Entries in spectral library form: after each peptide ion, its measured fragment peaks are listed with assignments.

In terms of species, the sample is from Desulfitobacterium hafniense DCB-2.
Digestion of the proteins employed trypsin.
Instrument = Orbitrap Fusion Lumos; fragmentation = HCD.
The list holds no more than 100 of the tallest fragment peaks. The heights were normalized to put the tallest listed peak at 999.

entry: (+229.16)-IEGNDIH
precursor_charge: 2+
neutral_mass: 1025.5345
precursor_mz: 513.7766
mzs: [110.072, 156.077, 166.062, 188.161, 230.171, 251.151, 269.162, 283.105, 315.261, 343.256, 398.133, 416.143, 444.305, 472.300, 529.322, 546.348, 615.370, 643.365, 660.392, 686.407, 740.382, 741.366, 758.392, 843.482, 871.477]
intensities: [269, 721, 12, 10, 141, 33, 88, 12, 72, 119, 12, 12, 23, 114, 66, 10, 38, 130, 16, 101, 12, 29, 999, 43, 52]
assignment: ["imm(H)", "y1", null, null, "whole tag", "y2-H2O", "y2", null, "a1", "b1", null, "int(EGND)", "a2", "b2", "b3", null, "a4", "b4", null, null, "b5-H2O", "b5-NH3", "b5", "a6", "b6"]
Estimated confidence: 0.99

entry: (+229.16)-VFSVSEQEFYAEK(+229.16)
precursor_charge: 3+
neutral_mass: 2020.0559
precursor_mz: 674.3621
mzs: [101.071, 102.056, 103.055, 119.050, 120.081, 136.076, 147.077, 169.098, 171.077, 173.151, 176.161, 178.252, 186.154, 188.161, 189.088, 195.077, 199.072, 207.114, 212.104, 213.088, 216.099, 217.083, 223.073, 230.115, 230.172, 231.114, 234.110, 235.109, 240.099, 241.083, 249.125, 256.131, 258.110, 277.120, 281.683, 283.146, 301.246, 311.141, 322.704, 324.121, 327.132, 329.241, 331.256, 342.147, 345.143, 352.116, 366.221, 369.143, 370.127, 375.226, 376.278, 388.154, 405.179, 416.745, 430.743, 439.149, 448.315, 474.186, 476.311, 487.311, 494.772, 505.322, 533.333, 535.348, 545.332, 558.349, 563.343, 568.299, 575.356, 576.359, 616.407, 632.402, 634.417, 642.407, 644.401, 662.412, 705.455, 719.434, 721.450, 731.434, 739.424, 749.445, 770.466, 832.482, 850.493, 860.477, 878.488, 886.493, 895.515, 978.552, 988.536, 997.525, 1006.547, 1015.536, 1090.571, 1107.595, 1118.569, 1135.590, 1282.660, 1283.662]
intensities: [70, 146, 22, 29, 507, 497, 21, 16, 23, 24, 27, 20, 15, 27, 82, 27, 103, 84, 32, 21, 18, 185, 22, 43, 469, 43, 30, 39, 202, 152, 57, 21, 205, 28, 16, 110, 129, 31, 15, 14, 39, 283, 15, 14, 64, 49, 108, 24, 27, 26, 576, 15, 16, 25, 50, 14, 38, 17, 288, 90, 16, 666, 17, 75, 175, 34, 726, 54, 17, 999, 38, 17, 171, 13, 164, 637, 19, 16, 38, 330, 521, 486, 19, 27, 105, 119, 376, 170, 65, 45, 13, 16, 211, 47, 16, 46, 26, 206, 19, 20]
assignment: ["imm(Q)", "imm(E)", null, null, "imm(F)", "imm(Y)", null, null, null, null, null, null, null, null, "int(SE-CO)", null, "int(SE-H2O)", "int(FS-CO)", null, null, null, "int(SE)", null, "int(EQ-CO)", "whole tag", null, null, "int(FS)", "int(EQ-H2O)", null, "int(EF-CO)", null, "int(EQ)", "int(EF)", null, "int(FY-CO)", "a1", "int(FY)", null, null, "int(SEQ-H2O)", "b1", null, null, "int(SEQ)", null, null, null, null, null, "y1", null, "int(QEF)", null, null, null, "a2", "int(SEQE)", "b2", "y2-H2O", null, "y2", null, "a3", "b3-H2O", "y3-H2O", "b3", null, null, "y3", null, null, "a4", null, "b4-H2O", "b4", null, null, "a5", "b5-H2O", "y4", "b5", null, null, "a6", "b6-H2O", "b6", "y5", null, "a7", "b7-H2O", "y6-H2O", "b7", "y6", null, "a8", "b8-NH3", "b8", "b9", "b9 M+1"]
Estimated confidence: 0.99

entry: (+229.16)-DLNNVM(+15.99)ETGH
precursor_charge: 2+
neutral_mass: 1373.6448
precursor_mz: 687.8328
mzs: [101.088, 103.165, 103.265, 108.930, 109.329, 110.072, 111.315, 114.076, 115.415, 118.642, 122.958, 124.472, 138.343, 140.864, 140.870, 143.466, 145.332, 145.850, 156.077, 178.249, 178.256, 213.099, 230.171, 277.263, 293.425, 317.061, 345.199, 362.023, 376.277, 406.683, 453.598, 455.465, 463.591, 507.445, 510.332, 572.329, 636.320, 655.855, 660.394, 668.068, 757.444, 785.435, 963.227, 1126.475, 1332.050]
intensities: [109, 112, 94, 105, 120, 737, 121, 136, 139, 116, 125, 143, 132, 157, 165, 141, 152, 129, 724, 786, 860, 253, 999, 193, 170, 178, 369, 199, 257, 194, 240, 216, 225, 267, 188, 338, 219, 313, 207, 216, 328, 367, 219, 228, 220]
assignment: [null, null, null, null, null, "imm(H)", null, null, null, null, null, null, null, null, null, null, null, null, "y1", null, null, "y2", "whole tag", null, null, null, "b1", null, null, null, null, null, null, null, null, "b3", null, null, null, null, "a5", "b5", null, null, null]
Estimated confidence: 0.99

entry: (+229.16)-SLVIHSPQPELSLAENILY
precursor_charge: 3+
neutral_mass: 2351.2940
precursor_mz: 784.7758
mzs: [102.055, 110.072, 115.087, 136.076, 165.055, 173.093, 173.129, 178.251, 181.062, 182.082, 183.114, 185.129, 198.125, 199.108, 199.181, 200.140, 201.088, 201.124, 225.099, 226.083, 226.120, 227.104, 228.135, 230.171, 244.094, 272.162, 294.146, 295.166, 313.152, 315.131, 317.204, 340.188, 390.254, 402.293, 409.210, 419.773, 424.765, 427.221, 428.217, 430.288, 433.771, 450.211, 452.216, 467.292, 473.292, 482.298, 490.810, 494.300, 500.621, 501.362, 512.310, 522.294, 529.357, 532.329, 537.321, 539.248, 540.305, 546.327, 565.300, 594.853, 611.342, 614.447, 634.322, 642.441, 645.377, 650.369, 652.333, 659.374, 701.919, 706.911, 715.917, 740.384, 741.422, 745.435, 750.427, 751.506, 759.433, 779.501, 792.972, 797.511, 797.965, 798.464, 801.977, 802.479, 806.970, 815.975, 838.538, 842.988, 848.522, 851.493, 854.428, 866.533, 916.015, 963.586, 967.511, 973.036, 1063.649, 1073.633, 1091.645, 1317.738]
intensities: [52, 97, 27, 59, 34, 46, 31, 70, 24, 104, 52, 33, 39, 70, 28, 77, 133, 41, 28, 122, 184, 200, 30, 54, 83, 29, 30, 140, 29, 76, 64, 145, 105, 34, 203, 40, 44, 101, 33, 180, 199, 28, 83, 30, 26, 78, 47, 25, 34, 59, 34, 38, 479, 123, 73, 31, 31, 815, 37, 25, 38, 45, 42, 639, 90, 76, 50, 599, 84, 53, 351, 28, 95, 51, 999, 92, 344, 476, 35, 26, 24, 30, 48, 63, 300, 130, 96, 31, 69, 169, 62, 598, 118, 24, 24, 56, 91, 29, 440, 27]
assignment: ["imm(E)", "imm(H)", null, "imm(Y)", null, "int(AE-CO)", "int(LS-CO)", null, null, "y1", "int(LS-H2O)", "int(LA)", "int(PQ-CO)", "int(PE-CO)", null, "int(NI-CO)", "int(AE)", "int(LS)", "int(HS)", "int(EN-H2O)", "int(PQ)", "int(PE)", "int(NI)", "whole tag", "int(EN)", "int(SLA)", null, "y2", "int(SPQ)", "int(AEN)", "b1", "int(PEL)", "b5^2+", "a2", null, null, "b6-H2O^2+", "int(PELS)", "int(LAEN)", "b2", "b6^2+", "int(HSPQ)", "int(PQPE)", null, "b7-H2O^2+", "b7^2+", null, null, null, "a3", null, "y4", "b3", null, "b8-H2O^2+", null, "int(PELSL)", "b8^2+", "int(PQPEL)", "b9^2+", "int(PELSLA)", "a4", null, "b4", null, "b10-H2O^2+", "int(PQPELS)", "b10^2+", null, "b11-H2O^2+", "b11^2+", null, null, null, "b12-H2O^2+", "a5", "b12^2+", "b5", null, null, null, null, null, null, "b13-H2O^2+", "b13^2+", "a6", "b14-NH3^2+", "b6-H2O", "b14^2+", null, "b6", "b15^2+", "b7", null, "b16^2+", "a8", "b8-H2O", "b8", "b10"]
Estimated confidence: 0.99

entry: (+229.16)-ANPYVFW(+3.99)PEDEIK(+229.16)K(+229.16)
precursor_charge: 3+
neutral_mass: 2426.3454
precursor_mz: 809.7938
mzs: [120.045, 120.081, 136.076, 146.060, 155.126, 156.124, 163.087, 165.103, 173.150, 174.056, 178.252, 186.154, 195.077, 212.104, 219.150, 230.171, 230.178, 233.129, 235.145, 247.145, 260.135, 261.124, 273.213, 301.209, 324.191, 338.151, 338.189, 342.131, 358.141, 360.193, 370.230, 375.168, 376.278, 387.257, 415.253, 423.816, 471.174, 474.237, 479.268, 479.332, 488.337, 512.306, 524.289, 545.850, 578.420, 647.375, 658.343, 658.899, 675.370, 691.505, 733.538, 745.423, 746.443, 753.936, 757.412, 774.439, 804.119, 817.542, 820.548, 821.546, 827.470, 846.623, 877.005, 893.512, 921.508, 935.576, 936.574, 938.534, 941.519, 957.656, 959.531, 975.666, 1007.062, 1036.059, 1087.625, 1090.693, 1111.583, 1128.116, 1128.615, 1135.128, 1135.630, 1136.626, 1137.127, 1144.646, 1158.666, 1161.672, 1162.671, 1201.725, 1219.736, 1316.789, 1334.720, 1335.720, 1351.747, 1352.745, 1452.705, 1489.839, 1498.815, 1499.815, 1506.864, 1653.933]
intensities: [31, 225, 82, 237, 33, 35, 31, 66, 106, 181, 58, 102, 29, 44, 39, 775, 62, 177, 31, 48, 27, 295, 193, 350, 144, 84, 32, 61, 57, 166, 34, 114, 220, 175, 999, 56, 68, 49, 31, 37, 234, 165, 32, 94, 93, 298, 43, 337, 740, 52, 189, 118, 225, 44, 27, 534, 39, 41, 72, 84, 83, 90, 28, 58, 181, 35, 41, 282, 94, 32, 52, 148, 31, 27, 52, 114, 181, 27, 53, 30, 54, 73, 174, 57, 74, 176, 237, 32, 78, 706, 62, 76, 30, 37, 33, 61, 33, 56, 53, 74]
assignment: [null, "imm(F)", "imm(Y)", null, null, null, null, null, null, null, null, null, null, "int(NP)", "int(VF-CO)", "whole tag", null, "int(PY-CO)", null, "int(VF)", null, "int(PY)", "a1", "b1", null, "int(FW(+3.99))", null, "int(PED)", null, "int(PYV)", null, "int(NPY)", "y1", "a2", "b2", "y3^2+", "int(PEDE)", "int(NPYV)", null, "y4-H2O^2+", "y4^2+", "b3", null, "y5^2+", null, "a4", "b4-NH3", "y7^2+", "b4", null, "y2", "y8-NH3^2+", "a5", "y8^2+", "b5-NH3", "b5", "precursor-NH3^3+", null, null, null, "y9^2+", "y3", "y10^2+", "a6", "b6", null, null, null, "int(PEDEIK(+229.16))", "y4-H2O", null, "y4", "y12^2+", null, null, "y5", "b7", null, null, null, null, null, null, null, null, null, null, "y6-H2O", "y6", "y7", null, null, null, null, "b10", "y8-NH3", null, null, "y8", "y9"]
Estimated confidence: 0.90